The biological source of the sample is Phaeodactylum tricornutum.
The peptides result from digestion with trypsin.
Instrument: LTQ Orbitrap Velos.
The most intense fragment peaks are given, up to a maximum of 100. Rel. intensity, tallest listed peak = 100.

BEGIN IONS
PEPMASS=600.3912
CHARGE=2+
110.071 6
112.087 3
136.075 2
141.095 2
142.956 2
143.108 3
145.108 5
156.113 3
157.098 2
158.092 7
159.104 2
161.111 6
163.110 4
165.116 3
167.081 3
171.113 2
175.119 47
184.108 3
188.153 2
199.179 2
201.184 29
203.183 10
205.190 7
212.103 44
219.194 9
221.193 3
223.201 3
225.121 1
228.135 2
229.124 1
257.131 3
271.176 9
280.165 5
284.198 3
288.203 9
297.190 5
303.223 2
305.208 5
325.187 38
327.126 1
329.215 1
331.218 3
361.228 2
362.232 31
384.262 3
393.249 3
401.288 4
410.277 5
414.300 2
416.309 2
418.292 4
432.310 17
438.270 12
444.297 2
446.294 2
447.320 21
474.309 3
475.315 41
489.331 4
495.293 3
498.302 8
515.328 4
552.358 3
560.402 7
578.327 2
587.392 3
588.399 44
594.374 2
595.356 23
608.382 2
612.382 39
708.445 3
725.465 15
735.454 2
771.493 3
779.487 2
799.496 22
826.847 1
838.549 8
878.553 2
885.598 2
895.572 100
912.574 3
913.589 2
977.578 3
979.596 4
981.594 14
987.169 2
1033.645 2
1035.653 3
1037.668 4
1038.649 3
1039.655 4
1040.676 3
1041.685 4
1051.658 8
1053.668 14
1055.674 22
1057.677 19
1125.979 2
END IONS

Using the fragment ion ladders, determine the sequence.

The 2+ precursor ion, m/z 600.3912, has neutral mass 1198.768 Da.

y-ion ladder, read starting at the C-terminus, from H2O plus a proton (19.018):
y1 175.119: +156.101 = R
y2 288.203: +113.084 = L/I
y3 401.288: +113.085 = L/I
y4 515.328: +114.040 = N
y5 612.382: +97.054 = P
y6 725.465: +113.083 = L/I
y7 838.549: +113.084 = L/I
Spacing between the final y ion and MH+: 361.23 = G with the terminal +304.21

In the b series, reading runs from the N-terminus and begins at a proton (1.007):
b1 362.232: +361.225 = G with the terminal +304.21
b2 475.315: +113.083 = L/I
b3 588.399: +113.084 = L/I
b5 799.496: +211.097 = maybe N + P; order not shown
b6 912.574: +113.078 = L/I
Whole peptide (MH+, less water) minus the last b ion: 269.19 = maybe L/I + R; order not shown

Record: peptide [iTRAQ8plex]-GLLPNILR, matched; mass 1198.770 Da, calculated. Caveat: nothing in these steps tells L from I.

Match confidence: almost certain
Fragment annotation: [(175.119, "y1"), (288.203, "y2"), (401.288, "y3"), (515.328, "y4"), (612.382, "y5"), (725.465, "y6"), (838.549, "y7"), (362.232, "b1"), (475.315, "b2"), (588.399, "b3"), (799.496, "b5"), (912.574, "b6"), (158.092, "y1-NH3"), (271.176, "y2-NH3"), (384.262, "y3-NH3"), (498.302, "y4-NH3"), (595.356, "y5-NH3"), (708.445, "y6-NH3"), (447.320, "a2"), (560.402, "a3"), (184.108, "int(PN-CO)"), (212.103, "int(PN)"), (228.135, "int(NI)"), (325.187, "int(LPN)"), (438.270, "int(LLPN)"), (112.087, "Imm-R-NH3")]